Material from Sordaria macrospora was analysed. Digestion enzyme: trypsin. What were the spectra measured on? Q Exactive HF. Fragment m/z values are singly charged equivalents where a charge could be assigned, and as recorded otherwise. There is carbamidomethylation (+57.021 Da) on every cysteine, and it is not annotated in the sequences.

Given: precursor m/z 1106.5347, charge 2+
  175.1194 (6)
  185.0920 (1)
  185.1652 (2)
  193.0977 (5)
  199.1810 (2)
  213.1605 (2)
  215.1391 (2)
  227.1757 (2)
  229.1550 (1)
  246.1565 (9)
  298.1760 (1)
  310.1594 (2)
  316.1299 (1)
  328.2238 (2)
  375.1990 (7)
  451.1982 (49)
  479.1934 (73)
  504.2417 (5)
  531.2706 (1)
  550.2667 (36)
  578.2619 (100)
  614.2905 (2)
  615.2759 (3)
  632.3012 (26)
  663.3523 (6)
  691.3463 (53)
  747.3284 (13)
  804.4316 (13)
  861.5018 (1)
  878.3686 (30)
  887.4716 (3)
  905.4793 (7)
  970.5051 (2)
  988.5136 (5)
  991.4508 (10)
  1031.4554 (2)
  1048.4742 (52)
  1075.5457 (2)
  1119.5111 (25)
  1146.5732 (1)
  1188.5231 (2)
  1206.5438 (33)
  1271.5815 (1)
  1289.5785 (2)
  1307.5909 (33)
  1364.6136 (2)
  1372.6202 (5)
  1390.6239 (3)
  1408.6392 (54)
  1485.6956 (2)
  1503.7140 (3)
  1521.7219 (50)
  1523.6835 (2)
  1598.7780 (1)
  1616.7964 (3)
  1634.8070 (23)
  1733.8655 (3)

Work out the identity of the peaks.
y1 175.1194, y2 246.1565, y3 375.1990, y4 504.2417, y5 632.3012, y6 747.3284, y7 878.3686, y8 991.4508, y9 1048.4742, y10 1119.5111, y11 1206.5438, y12 1307.5909, y13 1408.6392, y14 1521.7219, y15 1634.8070, y16 1733.8655, b3 316.1299, b4 479.1934, b5 578.2619, b6 691.3463, b7 804.4316, b8 905.4793, y5-H2O 614.2905, y5-NH3 615.2759, y9-NH3 1031.4554, y11-H2O 1188.5231, y12-H2O 1289.5785, y13-H2O 1390.6239, y14-H2O 1503.7140, y15-H2O 1616.7964, b8-H2O 887.4716, b9-H2O 988.5136, b10-H2O 1075.5457, a4 451.1982, a5 550.2667, a6 663.3523, int. VI-CO 185.1652, int. IL-CO 199.1810, int. VI 213.1605, int. LT 215.1391, int. IL 227.1757, int. ILT 328.2238

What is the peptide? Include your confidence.
  [-17.0265]-QFGYVILTTSAGIMDQEEAR, confident, 99%